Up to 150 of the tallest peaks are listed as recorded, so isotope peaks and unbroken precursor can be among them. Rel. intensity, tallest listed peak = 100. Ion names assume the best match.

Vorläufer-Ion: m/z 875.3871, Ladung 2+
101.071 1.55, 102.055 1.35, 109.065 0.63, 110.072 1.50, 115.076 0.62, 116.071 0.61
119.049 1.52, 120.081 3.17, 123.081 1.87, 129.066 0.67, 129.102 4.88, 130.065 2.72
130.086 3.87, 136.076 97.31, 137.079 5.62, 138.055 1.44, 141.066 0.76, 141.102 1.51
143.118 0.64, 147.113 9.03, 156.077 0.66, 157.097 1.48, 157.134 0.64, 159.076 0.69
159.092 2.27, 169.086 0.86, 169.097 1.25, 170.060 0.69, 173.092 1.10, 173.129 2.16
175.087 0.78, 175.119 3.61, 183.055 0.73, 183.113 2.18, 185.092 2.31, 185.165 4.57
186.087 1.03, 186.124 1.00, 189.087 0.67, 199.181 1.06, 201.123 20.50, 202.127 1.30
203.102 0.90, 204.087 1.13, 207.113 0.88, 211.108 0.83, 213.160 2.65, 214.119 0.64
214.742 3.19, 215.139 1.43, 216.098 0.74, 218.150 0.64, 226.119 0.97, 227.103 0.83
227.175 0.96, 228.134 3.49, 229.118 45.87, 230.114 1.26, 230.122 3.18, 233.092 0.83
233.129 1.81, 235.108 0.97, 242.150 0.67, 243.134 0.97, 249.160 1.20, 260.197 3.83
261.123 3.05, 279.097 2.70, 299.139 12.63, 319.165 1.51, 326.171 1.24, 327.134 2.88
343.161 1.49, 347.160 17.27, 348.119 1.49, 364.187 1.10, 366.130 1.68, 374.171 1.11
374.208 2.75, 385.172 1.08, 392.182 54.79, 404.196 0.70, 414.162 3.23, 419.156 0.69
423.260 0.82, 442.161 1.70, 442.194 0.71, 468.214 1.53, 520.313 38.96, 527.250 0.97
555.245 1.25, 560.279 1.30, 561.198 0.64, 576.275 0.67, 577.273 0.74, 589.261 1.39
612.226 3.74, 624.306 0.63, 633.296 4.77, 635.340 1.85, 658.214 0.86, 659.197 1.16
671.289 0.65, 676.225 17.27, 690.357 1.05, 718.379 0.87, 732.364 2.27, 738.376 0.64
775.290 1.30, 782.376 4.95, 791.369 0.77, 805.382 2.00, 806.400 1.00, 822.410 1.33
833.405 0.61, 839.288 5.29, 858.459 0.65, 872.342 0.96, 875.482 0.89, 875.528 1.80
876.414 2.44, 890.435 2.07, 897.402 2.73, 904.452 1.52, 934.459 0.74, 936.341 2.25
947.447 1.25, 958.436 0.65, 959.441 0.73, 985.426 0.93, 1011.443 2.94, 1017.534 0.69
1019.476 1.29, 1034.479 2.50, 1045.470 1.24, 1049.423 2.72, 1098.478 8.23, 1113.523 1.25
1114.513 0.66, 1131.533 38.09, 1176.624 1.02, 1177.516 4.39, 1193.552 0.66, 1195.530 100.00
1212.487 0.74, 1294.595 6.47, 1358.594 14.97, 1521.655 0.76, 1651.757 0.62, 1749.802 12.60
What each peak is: 147.113 y1+ +K; 260.197 y2+ +L; 423.260 y3+ +Y; 520.313 y4+ +P; 635.340 y5+ +D; 782.376 y6+ +M[Oxidation]; 897.402 y7+ +D; 1011.443 y8+ +N; 1098.478 y9+ +S; 1195.530 y10+ +P; 1358.594 y11+ +Y; 1521.655 y12+ +Y; 229.118 b2+ +DL; 392.182 b3+ +Y; 555.245 b4+ +Y; 129.102 y1-H2O+; 130.086 y1-NH3+; 718.379 y6-CH4SO+; 833.405 y7-CH4SO+; 947.447 y8-CH4SO+; 1034.479 y9-CH4SO+; 1131.533 y10-CH4SO+; 1177.516 y10-H2O+; 589.261 y10-H2O++; 1294.595 y11-CH4SO+; 671.289 y11-NH3++; 211.108 b2-H2O+; 374.171 b3-H2O+; 201.123 a2+; 364.187 a3+; 527.250 a4+; 157.097 PS-CO internal; 185.092 PS internal; 233.129 YP-CO internal; 261.123 YP internal; 299.139 YY-CO internal; 327.134 YY internal; 374.208 PYL internal; 414.162 PSND internal; 561.198 PSNDM[Oxidation] internal; 676.225 PSNDM[Oxidation]D internal; 136.076 imm(Y); 137.079 imm(Y) iso1; 202.127 a2+ iso1; 230.122 b2+ iso1
ID: DLYYPSNDM[Oxidation]DPYLK, secure, 99%
PTMs: oxidation on M9
Theoretical neutral mass: 1748.7604 Da
Precursor mass error: -0.4 ppm
Share of listed intensity explained: 76%
Cleavages seen: 12 of 13
Measured neutral mass: 1748.760 Da

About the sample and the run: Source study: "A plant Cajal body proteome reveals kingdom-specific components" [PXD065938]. This one is from Nicotiana benthamiana. Experimental condition: material: leaf; extract: streptavidin-enriched biotinylated proteins; treatment: biotin labelling; method: Q Exactive HF, top7; pooled peak list. The peptides come from proteins digested with trypsin. Fragment m/z values are singly charged equivalents where a charge could be assigned, and as recorded otherwise.